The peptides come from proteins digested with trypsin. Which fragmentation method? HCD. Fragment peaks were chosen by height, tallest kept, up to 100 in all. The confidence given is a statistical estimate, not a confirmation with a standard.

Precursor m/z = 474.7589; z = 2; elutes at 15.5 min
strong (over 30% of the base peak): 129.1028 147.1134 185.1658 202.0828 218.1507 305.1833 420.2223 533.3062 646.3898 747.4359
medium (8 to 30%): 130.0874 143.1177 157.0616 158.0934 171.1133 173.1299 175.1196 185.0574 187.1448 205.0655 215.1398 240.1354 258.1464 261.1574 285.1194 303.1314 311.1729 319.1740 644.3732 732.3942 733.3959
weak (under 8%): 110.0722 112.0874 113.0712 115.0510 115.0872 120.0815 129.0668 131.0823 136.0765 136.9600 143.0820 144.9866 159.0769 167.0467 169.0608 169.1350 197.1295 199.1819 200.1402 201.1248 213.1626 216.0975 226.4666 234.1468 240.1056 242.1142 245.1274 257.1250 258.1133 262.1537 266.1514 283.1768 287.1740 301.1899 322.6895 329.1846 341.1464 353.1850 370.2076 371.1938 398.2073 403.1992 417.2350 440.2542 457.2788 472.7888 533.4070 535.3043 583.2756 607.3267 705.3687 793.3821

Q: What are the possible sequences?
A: SNTIITGSR (99%)

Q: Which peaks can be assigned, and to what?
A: 175.12 (y1) | 262.15 (y2) | 319.17 (y3) | 420.22 (y4) | 533.31 (y5) | 646.39 (y6) | 747.44 (y7) | 202.08 (b2) | 303.13 (b3) | 158.09 (y1-NH3) | 245.13 (y2-NH3) | 403.20 (y4-NH3) | 185.06 (b2-NH3) | 285.12 (b3-H2O) | 398.21 (b4-H2O) | 311.17 (internal NTI-H2O) | 329.18 (internal NTI) | 112.09 (imm(R-NH3))